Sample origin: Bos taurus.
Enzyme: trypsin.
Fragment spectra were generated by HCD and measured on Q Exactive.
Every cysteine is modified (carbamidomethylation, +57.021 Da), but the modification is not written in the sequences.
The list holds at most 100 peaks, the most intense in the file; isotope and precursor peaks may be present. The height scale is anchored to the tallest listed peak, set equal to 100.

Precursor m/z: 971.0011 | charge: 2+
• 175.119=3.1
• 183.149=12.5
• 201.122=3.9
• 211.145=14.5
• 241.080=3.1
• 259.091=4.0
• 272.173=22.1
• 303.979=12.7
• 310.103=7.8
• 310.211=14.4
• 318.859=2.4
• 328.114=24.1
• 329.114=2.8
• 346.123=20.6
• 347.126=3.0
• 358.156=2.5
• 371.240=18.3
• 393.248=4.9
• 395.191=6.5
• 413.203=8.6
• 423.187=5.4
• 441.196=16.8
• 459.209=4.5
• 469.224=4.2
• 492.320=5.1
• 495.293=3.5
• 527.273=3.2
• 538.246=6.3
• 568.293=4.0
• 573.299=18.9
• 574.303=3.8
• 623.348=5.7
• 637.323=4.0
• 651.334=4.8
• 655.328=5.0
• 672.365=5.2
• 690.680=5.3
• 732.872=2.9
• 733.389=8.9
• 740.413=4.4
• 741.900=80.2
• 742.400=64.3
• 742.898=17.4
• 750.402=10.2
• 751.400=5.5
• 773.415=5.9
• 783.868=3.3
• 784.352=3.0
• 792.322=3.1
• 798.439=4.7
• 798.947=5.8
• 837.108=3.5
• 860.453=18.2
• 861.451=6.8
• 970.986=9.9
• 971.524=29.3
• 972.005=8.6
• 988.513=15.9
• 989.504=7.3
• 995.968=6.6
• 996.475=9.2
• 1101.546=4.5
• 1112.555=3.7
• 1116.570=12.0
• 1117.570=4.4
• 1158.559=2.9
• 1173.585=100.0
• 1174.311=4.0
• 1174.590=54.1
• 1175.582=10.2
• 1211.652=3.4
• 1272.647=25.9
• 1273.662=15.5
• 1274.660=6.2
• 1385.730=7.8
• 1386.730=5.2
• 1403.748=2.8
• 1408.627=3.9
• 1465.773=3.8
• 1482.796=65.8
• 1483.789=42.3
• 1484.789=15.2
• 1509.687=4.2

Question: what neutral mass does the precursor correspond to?
The neutral mass is 1939.988 Da, from (m/z − 1.00728) × 2.

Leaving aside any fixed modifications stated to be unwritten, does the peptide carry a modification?
Nope.

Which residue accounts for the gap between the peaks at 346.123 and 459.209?
The spacing of 113.086 matches leucine or isoleucine (L/I), whose residue mass is 113.084.

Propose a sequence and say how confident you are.
EESLPLVGQQSTVSDVPR, confident

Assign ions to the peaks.
175.119: y1, 183.149: int(LP-CO), 201.122: int(SL), 211.145: int(LP), 241.080: b2-H2O, 259.091: b2, 272.173: y2, 310.211: int(PLV), 328.114: b3-H2O, 329.114: b3-H2O+i, 346.123: b3, 347.126: b3+i, 371.240: y3, 441.196: b4-H2O, 459.209: b4, 495.293: int(PLVGQ), 538.246: b5-H2O, 573.299: y5, 574.303: y5+i, 623.348: int(PLVGQQ), 651.334: b6-H2O, 655.328: y6-NH3, 672.365: y6, 733.389: y14-NH3²⁺, 741.900: y14²⁺, 742.400: y14²⁺+i, 742.898: y14²⁺+2i, 750.402: b7-H2O, 751.400: b7-H2O+i, 773.415: y7, 798.439: y15²⁺, 798.947: y15²⁺+i, 860.453: y8, 861.451: y8+i, 988.513: y9, 1116.570: y10, 1117.570: y10+i, 1173.585: y11, 1174.590: y11+i, 1272.647: y12, 1273.662: y12+i, 1274.660: y12+2i, 1385.730: y13, 1386.730: y13+i, 1465.773: y14-NH3, 1482.796: y14, 1483.789: y14+i, 1484.789: y14+2i

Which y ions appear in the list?
y1, y2, y3, y5, y6, y7, y8, y9, y10, y11, y12, y13, y14 and y15.

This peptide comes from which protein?
Fibronectin (FN1, P07589), residues 1527 to 1544.

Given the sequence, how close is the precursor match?
Expected m/z 970.9998; deviation +1.3 ppm.

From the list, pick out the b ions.
b2, b3 and b4.